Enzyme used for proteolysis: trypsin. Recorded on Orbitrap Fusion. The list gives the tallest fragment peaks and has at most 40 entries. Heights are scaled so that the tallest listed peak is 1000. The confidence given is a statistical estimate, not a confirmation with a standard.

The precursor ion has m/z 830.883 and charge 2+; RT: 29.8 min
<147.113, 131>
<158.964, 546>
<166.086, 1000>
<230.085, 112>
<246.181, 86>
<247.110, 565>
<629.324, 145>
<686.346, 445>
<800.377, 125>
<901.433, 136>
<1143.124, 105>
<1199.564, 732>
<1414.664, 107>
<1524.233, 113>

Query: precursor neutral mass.
Multiplying (m/z − 1.00728) by 2 gives a neutral mass of 1659.751 Da.

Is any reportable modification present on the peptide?
Yes, it is modified: oxidation on M2.

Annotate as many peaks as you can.
147.113 [y1]; 246.181 [y2]; 247.110 [b2]; 629.324 [y6]; 686.346 [y7]; 901.433 [y9]; 1199.564 [y12]; 1414.664 [y14]

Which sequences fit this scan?
VM(ox)TNPSNTNGPNGDVK
P(correct): 0.99
Other contenders: none